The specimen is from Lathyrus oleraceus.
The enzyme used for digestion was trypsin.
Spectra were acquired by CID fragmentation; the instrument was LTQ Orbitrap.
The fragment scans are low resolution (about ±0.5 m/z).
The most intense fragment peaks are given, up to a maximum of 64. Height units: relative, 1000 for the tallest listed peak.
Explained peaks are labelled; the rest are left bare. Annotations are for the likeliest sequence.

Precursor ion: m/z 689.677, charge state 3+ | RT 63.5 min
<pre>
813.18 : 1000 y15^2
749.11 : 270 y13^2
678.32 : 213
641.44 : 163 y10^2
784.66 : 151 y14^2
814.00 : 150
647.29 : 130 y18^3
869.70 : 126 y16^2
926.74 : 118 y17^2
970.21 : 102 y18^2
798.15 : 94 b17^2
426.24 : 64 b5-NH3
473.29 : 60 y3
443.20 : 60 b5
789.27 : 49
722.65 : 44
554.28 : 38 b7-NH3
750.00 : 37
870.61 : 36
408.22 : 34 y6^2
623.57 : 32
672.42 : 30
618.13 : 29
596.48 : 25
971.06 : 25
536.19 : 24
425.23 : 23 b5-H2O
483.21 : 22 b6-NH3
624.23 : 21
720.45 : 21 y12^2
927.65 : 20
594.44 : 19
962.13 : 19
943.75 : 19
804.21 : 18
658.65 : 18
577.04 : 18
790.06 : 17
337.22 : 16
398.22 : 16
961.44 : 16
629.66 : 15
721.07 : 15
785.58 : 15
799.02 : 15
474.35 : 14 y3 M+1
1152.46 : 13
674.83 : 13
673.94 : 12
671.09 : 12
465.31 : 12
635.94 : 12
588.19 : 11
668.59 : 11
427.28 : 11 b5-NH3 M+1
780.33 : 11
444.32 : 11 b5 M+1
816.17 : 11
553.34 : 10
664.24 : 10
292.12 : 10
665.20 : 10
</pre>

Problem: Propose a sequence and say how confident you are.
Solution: GASNLGAGASESLHVKDYKY [secure, 99%]

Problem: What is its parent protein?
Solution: Fructose-bisphosphate aldolase, cytoplasmic isozyme 2 (P46257, Pisum sativum), residues 340 to 359 (not unique: other genes encoding it, 1).

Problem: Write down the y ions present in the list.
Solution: y3, y6, y10, y12, y13, y14, y15, y16, y17 and y18.

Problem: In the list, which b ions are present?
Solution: b5 and b17.